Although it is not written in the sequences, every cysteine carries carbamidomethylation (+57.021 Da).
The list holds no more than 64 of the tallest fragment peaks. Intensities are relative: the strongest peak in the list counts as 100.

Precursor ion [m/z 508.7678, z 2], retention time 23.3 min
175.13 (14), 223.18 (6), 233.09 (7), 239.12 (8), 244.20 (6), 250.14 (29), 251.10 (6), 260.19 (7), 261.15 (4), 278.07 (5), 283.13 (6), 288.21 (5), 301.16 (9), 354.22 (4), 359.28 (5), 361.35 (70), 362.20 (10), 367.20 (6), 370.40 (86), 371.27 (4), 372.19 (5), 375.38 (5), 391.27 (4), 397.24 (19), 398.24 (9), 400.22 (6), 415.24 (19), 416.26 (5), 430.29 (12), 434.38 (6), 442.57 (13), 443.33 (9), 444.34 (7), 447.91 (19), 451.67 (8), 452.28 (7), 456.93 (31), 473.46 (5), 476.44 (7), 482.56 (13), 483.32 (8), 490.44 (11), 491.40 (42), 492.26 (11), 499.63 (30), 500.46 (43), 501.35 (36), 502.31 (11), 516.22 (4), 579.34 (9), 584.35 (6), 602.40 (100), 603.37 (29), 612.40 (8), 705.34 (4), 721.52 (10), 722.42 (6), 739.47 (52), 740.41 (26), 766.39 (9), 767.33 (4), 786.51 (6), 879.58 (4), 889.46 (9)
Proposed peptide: NYHTAAALR
Est. probability: 99%
PTMs: none
Calculated monoisotopic mass: 1015.5199 Da
Neutral mass: 1015.521 Da
Stretches of unproven order: N1-Y2
Labelled peaks:
  175.13 y(1)
  250.14 a(2)
  260.19 b(2)-H2O
  278.07 b(2)
  288.21 y(2)
  359.28 y(3)
  361.35 y(7)-H2O++
  370.40 y(7)++
  397.24 b(3)-H2O
  415.24 b(3)
  416.26 b(3) iso1
  430.29 y(4)
  499.63 prec-H2O++
  501.35 y(5)
  502.31 y(5) iso1
  516.22 b(4)
  584.35 y(6)-H2O
  602.40 y(6)
  603.37 y(6) iso1
  721.52 y(7)-H2O
  739.47 y(7)
  740.41 y(7) iso1

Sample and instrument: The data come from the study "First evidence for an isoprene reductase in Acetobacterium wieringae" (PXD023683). Conditions of this sample: organism: enrichment culture (Acetobacterium wieringae and Comamonas sp.); material: cells; medium: H2/bicarbonate minimal medium; treatment: isoprene; time: 10 days. The peptides come from proteins digested with trypsin. Instrument: Orbitrap Fusion Lumos (fragmentation by HCD). The fragment scans are low resolution (about ±0.5 m/z).